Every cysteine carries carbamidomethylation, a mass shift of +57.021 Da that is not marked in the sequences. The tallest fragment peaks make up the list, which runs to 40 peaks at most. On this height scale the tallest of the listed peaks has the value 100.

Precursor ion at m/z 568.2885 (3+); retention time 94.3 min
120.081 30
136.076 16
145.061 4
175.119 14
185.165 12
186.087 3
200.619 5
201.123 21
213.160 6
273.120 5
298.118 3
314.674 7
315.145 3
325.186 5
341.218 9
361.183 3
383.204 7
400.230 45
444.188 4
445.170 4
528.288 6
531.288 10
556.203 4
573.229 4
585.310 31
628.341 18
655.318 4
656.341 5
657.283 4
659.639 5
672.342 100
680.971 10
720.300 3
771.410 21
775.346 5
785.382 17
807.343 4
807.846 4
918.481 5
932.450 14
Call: LVQWEEFVSGQPQR
Est. probability: 99%
Mods: none
Molecular formula: C77H115N21O23
Monoisotopic mass: 1701.8475 Da
Matched intensity: 79%
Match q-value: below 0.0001
Taxon: Mus musculus
Residues whose order the peaks leave open: L1-V2, W4-E5, P12-Q13
Fragment assignments: 672.342 -> y6; 400.230 -> y3; 585.310 -> y5; 120.081 -> imm F; 771.410 -> y7; 628.341 -> a5; 785.382 -> b6; 175.119 -> y1; 932.450 -> b7; 185.165 -> a2; 341.218 -> b3; 383.204 -> y3-NH3; 213.160 -> b2; 528.288 -> y4; 656.341 -> b5; 918.481 -> y8; 200.619 -> y3^2; 273.120 -> int(SGQ); 445.170 -> int(WEE); 655.318 -> y6-NH3; 573.229 -> int(QWEE); 444.188 -> int(QWE); 145.061 -> int(SG); 315.145 -> int(QW); 186.087 -> int(GQ)

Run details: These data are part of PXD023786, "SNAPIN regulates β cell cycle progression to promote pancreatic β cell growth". Biological source: Mus musculus. The sample: strain: Min6; material: pancreatic beta cell line cells; treatment: anti-Flag pull-down; extract: Flag immunoprecipitation eluate. The protease used was trypsin. Spectra were recorded on Orbitrap Fusion Lumos using HCD fragmentation.